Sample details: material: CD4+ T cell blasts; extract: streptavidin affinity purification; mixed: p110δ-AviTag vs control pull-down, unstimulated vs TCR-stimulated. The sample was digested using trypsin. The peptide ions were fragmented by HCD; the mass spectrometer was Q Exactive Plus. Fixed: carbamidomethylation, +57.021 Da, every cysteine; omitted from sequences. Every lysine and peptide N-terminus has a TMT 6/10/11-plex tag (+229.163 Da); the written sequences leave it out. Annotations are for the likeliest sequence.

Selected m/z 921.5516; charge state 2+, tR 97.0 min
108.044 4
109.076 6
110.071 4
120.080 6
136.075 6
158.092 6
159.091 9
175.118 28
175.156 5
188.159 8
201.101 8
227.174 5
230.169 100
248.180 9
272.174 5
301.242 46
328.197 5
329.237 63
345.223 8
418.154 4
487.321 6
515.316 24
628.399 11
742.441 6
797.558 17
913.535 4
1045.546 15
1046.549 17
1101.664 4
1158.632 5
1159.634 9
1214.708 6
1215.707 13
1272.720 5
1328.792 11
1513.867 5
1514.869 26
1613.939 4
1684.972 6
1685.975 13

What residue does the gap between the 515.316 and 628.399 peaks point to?
The match is leucine or isoleucine (L/I): gap 113.083, residue mass 113.084.

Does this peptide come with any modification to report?
None to report.

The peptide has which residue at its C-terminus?
Arginine (R)

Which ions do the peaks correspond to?
y1+ +R (175.118), y3+ +GL (345.223), y7+ (797.558), y11+ (1214.708), y13+ +WI (1513.867), b1+ +V (329.237), b2+ +W (515.316), b3+ +I (628.399), b4+ +N (742.441), b7+ +TSD (1045.546), b8+ +I (1158.632), y1-NH3+ (158.092), y3-NH3+ (328.197), a1+ (301.242), a2+ (487.321), int(II) (227.174), int(NTSD) (418.154), imm. W (159.091), whole tag (230.169), b7+ 13C (1046.549)

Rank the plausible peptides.
VWINTSDIILIGLR
P(correct): 0.99
Also possible: -

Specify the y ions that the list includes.
y1, y3, y7, y11 and y13.

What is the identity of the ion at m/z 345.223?
Ion: y3+. m/z: 345.223. Corresponds to the last 3 residues (GLR), charge 1+.